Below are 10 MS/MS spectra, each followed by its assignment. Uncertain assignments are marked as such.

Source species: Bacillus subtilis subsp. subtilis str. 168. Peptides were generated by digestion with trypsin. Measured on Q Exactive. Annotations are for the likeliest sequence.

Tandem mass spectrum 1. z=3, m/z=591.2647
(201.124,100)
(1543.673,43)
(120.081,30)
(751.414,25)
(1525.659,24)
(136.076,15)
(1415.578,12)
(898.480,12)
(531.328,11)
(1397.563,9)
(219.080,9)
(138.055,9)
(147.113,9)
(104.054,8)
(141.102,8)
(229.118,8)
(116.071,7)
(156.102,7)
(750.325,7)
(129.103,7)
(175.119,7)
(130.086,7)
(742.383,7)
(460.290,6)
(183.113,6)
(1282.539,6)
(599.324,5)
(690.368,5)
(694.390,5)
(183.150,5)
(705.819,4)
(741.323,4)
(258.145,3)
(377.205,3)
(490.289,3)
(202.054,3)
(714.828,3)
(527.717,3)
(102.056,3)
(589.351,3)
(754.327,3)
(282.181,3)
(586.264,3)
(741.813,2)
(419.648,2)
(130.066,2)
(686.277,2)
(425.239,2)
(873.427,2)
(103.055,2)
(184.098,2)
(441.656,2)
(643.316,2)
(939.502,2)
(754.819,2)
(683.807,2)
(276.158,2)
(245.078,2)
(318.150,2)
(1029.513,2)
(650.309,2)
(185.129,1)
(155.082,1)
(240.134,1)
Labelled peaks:
ion	m/z
y1 +K	147.113
y2 +E	276.158
y3 +T	377.205
y4 +L	490.289
y6 +AE	690.368
y11^2	650.309
y12^2 +E	714.828
y13 +D	1543.673
b2 +DI	229.118
y1-H2O	129.103
y1-NH3	130.086
y2-H2O	258.145
y2-NH3^2	130.066
y12-H2O^2	705.819
y13-H2O	1525.659
a2	201.124
int. LA	185.129
int. DE	245.078
Imm-E	102.056
Best candidate: DIDEEVETLAELTEK with a calcium ion in place of two protons (+37.947 Da) (unlocalised) (very likely)
Measured neutral mass: 1770.772 Da

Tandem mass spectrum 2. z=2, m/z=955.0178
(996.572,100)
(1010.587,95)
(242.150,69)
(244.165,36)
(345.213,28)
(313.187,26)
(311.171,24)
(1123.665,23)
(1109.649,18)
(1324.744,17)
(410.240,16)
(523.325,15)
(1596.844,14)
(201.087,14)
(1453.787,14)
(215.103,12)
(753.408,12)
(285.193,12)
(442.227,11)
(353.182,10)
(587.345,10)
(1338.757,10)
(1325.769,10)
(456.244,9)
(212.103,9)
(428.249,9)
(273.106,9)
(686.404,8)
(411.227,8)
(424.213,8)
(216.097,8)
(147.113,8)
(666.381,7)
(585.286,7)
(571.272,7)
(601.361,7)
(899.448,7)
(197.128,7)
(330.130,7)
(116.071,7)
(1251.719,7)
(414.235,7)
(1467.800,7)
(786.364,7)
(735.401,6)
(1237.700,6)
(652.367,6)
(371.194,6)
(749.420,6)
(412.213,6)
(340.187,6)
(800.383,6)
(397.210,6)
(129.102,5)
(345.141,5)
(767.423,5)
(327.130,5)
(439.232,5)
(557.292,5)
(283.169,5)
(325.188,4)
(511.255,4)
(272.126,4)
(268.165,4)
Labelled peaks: no assignments
Best candidate: no peptide assigned
Measured neutral mass: 1908.021 Da

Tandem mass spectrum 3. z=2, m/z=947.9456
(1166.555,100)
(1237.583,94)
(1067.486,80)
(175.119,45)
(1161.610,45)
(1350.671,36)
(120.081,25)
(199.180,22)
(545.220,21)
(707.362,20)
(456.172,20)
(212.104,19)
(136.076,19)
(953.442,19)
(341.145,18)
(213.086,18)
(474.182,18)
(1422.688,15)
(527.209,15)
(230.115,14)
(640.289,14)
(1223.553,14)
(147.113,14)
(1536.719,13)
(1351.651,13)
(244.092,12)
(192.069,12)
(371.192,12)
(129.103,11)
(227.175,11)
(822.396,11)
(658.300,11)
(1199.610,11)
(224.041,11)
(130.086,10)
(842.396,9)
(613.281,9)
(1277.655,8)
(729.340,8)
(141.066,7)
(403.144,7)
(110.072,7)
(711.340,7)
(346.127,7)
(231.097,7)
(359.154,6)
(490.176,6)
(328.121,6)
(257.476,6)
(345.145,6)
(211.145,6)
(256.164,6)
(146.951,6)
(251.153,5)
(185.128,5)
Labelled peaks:
ion	m/z
y1 +R	175.119
y5	707.362
y6 +D	822.396
y7 +M	953.442
y8 +N	1067.486
y9 +V	1166.555
y10 +A	1237.583
y11 +L	1350.671
y13 +DA	1536.719
b3 +AGT	230.115
b4 +E	359.154
b5 +D	474.182
b6 +A	545.220
b7 +L	658.300
b8 +A	729.340
b3-H2O	212.104
b4-H2O	341.145
b5-H2O	456.172
b6-H2O	527.209
b7-H2O	640.289
b8-H2O	711.340
int. AL	185.128
int. TE-H2O	213.086
int. TE	231.097
int. ALA	256.164
int. TED	346.127
int. DALA	371.192
int. GTED	403.144
Imm-F	120.081
Best candidate: AGTEDALAVNMDLE[Methyl]FER (toss-up) / AGTEDALAVNMDLEFE[Methyl]R (toss-up)
Same sequence; the site is what is uncertain.
Measured neutral mass: 1893.877 Da

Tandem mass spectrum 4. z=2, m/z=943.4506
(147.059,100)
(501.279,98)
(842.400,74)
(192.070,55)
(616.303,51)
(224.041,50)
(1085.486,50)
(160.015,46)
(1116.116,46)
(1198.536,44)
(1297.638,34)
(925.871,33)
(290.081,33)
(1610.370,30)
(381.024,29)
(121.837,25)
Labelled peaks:
ion	m/z
y5	501.279
y6 +N[+0.9840]	616.303
y8 +PE	842.400
y10 +DQ	1085.486
y12 +VL	1297.638
Best candidate: SLC[+71.0371]DVVLDQPEN[+0.9840]ASAPR (very likely)
Measured neutral mass: 1884.887 Da

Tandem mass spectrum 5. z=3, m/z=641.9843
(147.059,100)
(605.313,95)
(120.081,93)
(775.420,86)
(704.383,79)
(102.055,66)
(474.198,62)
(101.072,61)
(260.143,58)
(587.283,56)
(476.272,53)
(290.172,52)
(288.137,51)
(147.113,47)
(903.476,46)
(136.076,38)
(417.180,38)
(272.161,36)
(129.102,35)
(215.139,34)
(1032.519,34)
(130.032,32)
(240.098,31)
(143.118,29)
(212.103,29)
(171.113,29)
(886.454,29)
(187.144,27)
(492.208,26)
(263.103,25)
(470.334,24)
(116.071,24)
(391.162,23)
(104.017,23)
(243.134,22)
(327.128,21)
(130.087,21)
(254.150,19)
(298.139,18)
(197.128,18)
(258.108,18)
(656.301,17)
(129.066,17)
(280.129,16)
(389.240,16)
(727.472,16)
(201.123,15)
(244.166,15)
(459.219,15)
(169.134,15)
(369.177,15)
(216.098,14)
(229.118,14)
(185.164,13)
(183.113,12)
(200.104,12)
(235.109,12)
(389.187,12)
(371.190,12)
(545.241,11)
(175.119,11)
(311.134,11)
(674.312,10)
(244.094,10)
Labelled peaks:
ion	m/z
y1 +K	147.113
y2 +E[+14.0157]	290.172
y3 +V	389.240
y4 +S	476.272
y5 +E	605.313
y6 +V	704.383
y7 +A	775.420
y8 +Q	903.476
y9 +E	1032.519
b2 +FD	263.103
b3 +Q	391.162
b4 +T	492.208
y1-H2O	129.102
y1-NH3	130.087
y2-H2O	272.161
y8-NH3	886.454
b4-H2O	474.198
b5-H2O	587.283
a2	235.109
int. AV-CO	143.118
int. AV	171.113
int. TI-CO	187.144
int. TI-H2O	197.128
int. QA	200.104
int. VE-CO	201.123
int. TI	215.139
int. DQ-CO	216.098
int. VE	229.118
int. EQ-H2O	240.098
int. LE	243.134
int. DQ	244.094
int. EQ	258.108
int. IC[+71.0371]-CO	260.143
int. IC[+71.0371]	288.137
int. LEQ	371.190
int. TIC[+71.0371]	389.187
int. C[+71.0371]LE	417.180
int. C[+71.0371]LEQ	545.241
Imm-Q	101.072
Imm-E	102.055
Imm-F	120.081
Best candidate: FDQTIC[+71.0371]LEQAVESVE[+14.0157]K (toss-up)
Measured neutral mass: 1922.931 Da

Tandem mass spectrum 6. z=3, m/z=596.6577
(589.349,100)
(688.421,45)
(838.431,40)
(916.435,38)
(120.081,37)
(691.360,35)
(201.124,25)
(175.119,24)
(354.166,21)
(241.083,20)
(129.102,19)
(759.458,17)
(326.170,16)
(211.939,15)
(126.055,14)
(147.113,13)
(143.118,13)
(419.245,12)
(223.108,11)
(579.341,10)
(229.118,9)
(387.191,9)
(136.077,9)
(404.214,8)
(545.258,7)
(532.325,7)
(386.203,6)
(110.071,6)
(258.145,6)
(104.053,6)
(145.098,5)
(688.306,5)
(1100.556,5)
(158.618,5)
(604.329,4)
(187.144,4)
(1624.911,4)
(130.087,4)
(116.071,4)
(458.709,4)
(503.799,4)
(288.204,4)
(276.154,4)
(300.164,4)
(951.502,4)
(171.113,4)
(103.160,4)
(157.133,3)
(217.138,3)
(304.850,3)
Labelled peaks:
ion	m/z
y1 +R	175.119
y2 +L	288.204
y3 +M	419.245
y4 +I	532.325
y5 +G	589.349
y6 +V	688.421
y7 +A	759.458
b5	545.258
b6 +E[Methyl]	688.306
b8 +ID	916.435
b8^2	458.709
b10 +LA	1100.556
a2	145.098
int. AV-CO	143.118
int. AV	171.113
int. ID-CO	201.124
int. ID	229.118
int. KE	258.145
Imm-M	104.053
Best candidate: ATKEDE[Methyl]IDLAVGIMLR (likely)
Measured neutral mass: 1786.951 Da

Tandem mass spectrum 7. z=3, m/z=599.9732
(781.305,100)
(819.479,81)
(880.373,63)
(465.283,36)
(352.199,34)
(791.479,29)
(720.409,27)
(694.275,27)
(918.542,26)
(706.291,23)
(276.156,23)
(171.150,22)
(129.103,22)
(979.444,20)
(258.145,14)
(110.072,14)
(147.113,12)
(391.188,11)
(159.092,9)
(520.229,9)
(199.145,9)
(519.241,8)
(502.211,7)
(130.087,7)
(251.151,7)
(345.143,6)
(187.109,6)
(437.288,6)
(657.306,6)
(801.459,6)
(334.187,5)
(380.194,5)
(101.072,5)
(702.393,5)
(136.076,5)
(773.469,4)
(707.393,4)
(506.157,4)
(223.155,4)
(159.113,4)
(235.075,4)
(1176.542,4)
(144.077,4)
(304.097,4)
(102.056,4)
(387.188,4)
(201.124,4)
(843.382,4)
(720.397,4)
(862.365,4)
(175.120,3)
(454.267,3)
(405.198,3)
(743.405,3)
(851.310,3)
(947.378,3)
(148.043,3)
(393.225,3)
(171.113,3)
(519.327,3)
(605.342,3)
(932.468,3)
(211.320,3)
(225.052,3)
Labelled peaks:
ion	m/z
y1 +K	147.113
y2 +E	276.156
y3 +D	391.188
y4 +Q[+0.9840]	520.229
y5 +C[+71.0371]	694.275
y6 +S	781.305
y7 +V	880.373
y8 +V	979.444
b3 +LTH	352.199
b4 +L	465.283
b7 +PTG	720.409
b8 +V	819.479
b9 +V	918.542
y1-H2O	129.103
y1-NH3	130.087
y2-H2O	258.145
y4-H2O	502.211
y7-H2O	862.365
b3-H2O	334.187
b7-H2O	702.393
b8-H2O	801.459
a4	437.288
a8	791.479
int. VS-CO	159.113
int. VV-CO	171.150
int. VS	187.109
int. VV	199.145
int. HL-CO	223.155
int. HL	251.151
int. C[+71.0371]Q[+0.9840]	304.097
int. PTGVV	454.267
int. SC[+71.0371]Q[+0.9840]D	506.157
Imm-E	102.056
Imm-H	110.072
Best candidate: LTHLPTGVVVSC[+71.0371]Q[+0.9840]DEK (very likely)
Measured neutral mass: 1796.898 Da

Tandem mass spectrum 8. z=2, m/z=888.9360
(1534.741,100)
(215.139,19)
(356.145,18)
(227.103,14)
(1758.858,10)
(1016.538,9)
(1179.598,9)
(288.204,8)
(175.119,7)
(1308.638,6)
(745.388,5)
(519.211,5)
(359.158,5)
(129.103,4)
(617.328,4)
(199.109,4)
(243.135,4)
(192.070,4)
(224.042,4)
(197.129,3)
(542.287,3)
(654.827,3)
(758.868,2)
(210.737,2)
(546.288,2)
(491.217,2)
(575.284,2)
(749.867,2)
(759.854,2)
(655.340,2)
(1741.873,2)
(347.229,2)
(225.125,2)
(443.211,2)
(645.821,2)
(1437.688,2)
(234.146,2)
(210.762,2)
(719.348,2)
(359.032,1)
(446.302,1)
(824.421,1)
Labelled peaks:
ion	m/z
y1 +R	175.119
y2 +L	288.204
y4 +EE	546.288
y5 +A	617.328
y6 +Q	745.388
y8 +KE[Methyl]	1016.538
y9 +Y	1179.598
y10 +E	1308.638
y10^2	654.827
y11 +E	1437.688
y11^2	719.348
y12 +P	1534.741
y13^2 +I	824.421
b2 +EI	243.135
y10-H2O^2	645.821
y12-H2O^2	758.868
b2-H2O	225.125
a2	215.139
int. PE-CO	199.109
int. PE	227.103
int. PEE	356.145
int. AEEL	443.211
int. PEEY	519.211
Best candidate: EIPEEYKE[Methyl]QAEELR (likely) / EIPEEYK[Methyl]EQAEELR (long shot)
Same sequence; the site is what is uncertain.
Measured neutral mass: 1775.857 Da

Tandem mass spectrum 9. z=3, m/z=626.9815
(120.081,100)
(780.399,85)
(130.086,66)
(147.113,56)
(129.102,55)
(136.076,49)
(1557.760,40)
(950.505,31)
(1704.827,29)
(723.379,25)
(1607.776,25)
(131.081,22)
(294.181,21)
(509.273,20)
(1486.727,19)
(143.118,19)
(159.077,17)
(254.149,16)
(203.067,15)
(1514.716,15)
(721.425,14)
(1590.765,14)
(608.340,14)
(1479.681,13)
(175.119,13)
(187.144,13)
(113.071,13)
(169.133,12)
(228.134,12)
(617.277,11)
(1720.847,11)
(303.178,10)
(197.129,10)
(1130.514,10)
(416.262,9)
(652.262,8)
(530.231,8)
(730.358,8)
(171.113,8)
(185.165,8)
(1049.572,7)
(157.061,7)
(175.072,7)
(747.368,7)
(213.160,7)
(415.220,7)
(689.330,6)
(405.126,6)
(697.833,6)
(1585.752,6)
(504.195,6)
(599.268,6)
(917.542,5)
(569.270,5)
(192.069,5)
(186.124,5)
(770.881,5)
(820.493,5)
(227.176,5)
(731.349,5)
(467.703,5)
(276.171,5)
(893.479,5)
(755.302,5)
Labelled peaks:
ion	m/z
y1 +K	147.113
y2 +F	294.181
y5 +GSA	509.273
y6 +V	608.340
y7 +L	721.425
y8 +V	820.493
y9 +P	917.542
y12^2 +E[Cation:Ca]FY	697.833
y13^2 +V	747.368
y14 +N	1607.776
y15 +L	1720.847
b2 +GT	159.077
b6	652.262
b14	1514.716
b15 +A	1585.752
y1-H2O	129.102
y1-NH3	130.086
y2-H2O	276.171
y12-NH3^2	689.330
y14-NH3	1590.765
b3-H2O	254.149
a2	131.081
a14	1486.727
a15	1557.760
int. PV-CO	169.133
int. VL-CO	185.165
int. PV	197.129
int. VL	213.160
int. LN	228.134
Imm-F	120.081
Imm-Y	136.076
Best candidate: GTLNVEFYPVLVGSAFK with a calcium ion in place of two protons (+37.947 Da) (unlocalised) (very likely)
Measured neutral mass: 1877.923 Da

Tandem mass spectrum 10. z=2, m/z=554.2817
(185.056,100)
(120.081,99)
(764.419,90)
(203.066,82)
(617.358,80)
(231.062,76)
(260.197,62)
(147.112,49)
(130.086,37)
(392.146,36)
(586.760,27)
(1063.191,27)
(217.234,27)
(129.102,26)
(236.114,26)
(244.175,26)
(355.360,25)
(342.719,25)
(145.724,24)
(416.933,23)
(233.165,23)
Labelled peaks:
ion	m/z
y1 +K	147.112
y2 +L	260.197
y5 +DEL	617.358
y6 +F	764.419
b2 +DD	231.062
y1-H2O	129.102
y1-NH3	130.086
a2	203.066
int. FDE	392.146
Imm-F	120.081
Best candidate: DDLFDELLK (near certain)
Modified residues: none
Monoisotopic mass: 1106.5496 Da
Bond coverage: 5 of 8
Measured neutral mass: 1106.549 Da
Peptide ends: one end was not made by the enzyme